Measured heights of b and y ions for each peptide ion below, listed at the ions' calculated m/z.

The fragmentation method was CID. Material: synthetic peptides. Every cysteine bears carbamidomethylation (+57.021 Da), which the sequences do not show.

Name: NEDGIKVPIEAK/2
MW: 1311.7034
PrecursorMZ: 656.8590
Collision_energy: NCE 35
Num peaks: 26
218.150 30 y2
244.093 12 b2
329.164 13 b6++
347.193 8 y3
359.120 9 b3
392.750 2 y7++
416.141 18 b4
427.224 3 b8++
460.277 4 y4
477.803 25 y9++
483.766 8 b9++
529.225 27 b5
535.316 67 y10++
548.288 3 b10++
557.329 100 y5
583.806 1 b11++
599.838 12 y11++
756.389 61 b7
784.493 78 y7
853.441 5 b8
897.577 12 y8
954.598 37 y9
966.525 12 b9
1069.625 22 y10
1095.568 72 b10
1166.605 19 b11

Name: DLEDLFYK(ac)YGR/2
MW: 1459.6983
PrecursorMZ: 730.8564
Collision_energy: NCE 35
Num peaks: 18
229.118 5 b2
232.140 13 y2
358.161 9 b3
395.204 56 y3
473.188 15 b4
565.309 59 y4
586.272 51 b5
616.801 17 y9++
673.343 1 y10++
728.373 1 y5
875.441 100 y6
896.404 38 b7
988.525 15 y7
1066.509 49 b8
1103.552 27 y8
1229.573 35 b9
1232.595 9 y9
1286.594 12 b10

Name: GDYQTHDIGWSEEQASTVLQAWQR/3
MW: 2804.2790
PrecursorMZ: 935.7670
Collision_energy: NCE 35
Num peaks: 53
280.651 1 y4++
303.178 11 y2
401.222 3 y6++
450.756 2 y7++
464.178 1 b4
489.257 38 y3
501.280 1 y8++
544.796 4 y9++
560.294 54 y4
565.225 2 b5
580.315 2 y10++
587.252 5 b10++
630.768 4 b11++
644.344 6 y11++
688.353 70 y5
695.289 3 b12++
702.284 3 b6
708.865 4 y12++
759.810 13 b13++
773.386 12 y13++
801.437 100 y6
817.311 13 b7
823.840 16 b14++
859.358 48 b15++
900.505 49 y7
902.874 16 b16++
909.942 17 y15++
938.453 1 y16++
953.398 6 b17++
987.417 5 b9
994.995 14 y17++
1001.553 26 y8
1002.932 83 b18++
1052.508 14 y18++
1059.474 66 b19++
1088.585 42 y9
1121.038 3 y19++
1123.503 72 b20++
1159.622 98 y10
1171.562 2 y20++
1173.496 22 b10
1235.591 3 y21++
1252.062 56 b22++
1260.528 6 b11
1287.680 6 y11
1316.091 45 b23++
1317.123 10 y22++
1389.571 4 b12
1416.723 2 y12
1518.613 4 b13
1632.798 2 y14
1646.672 2 b14
1717.709 2 b15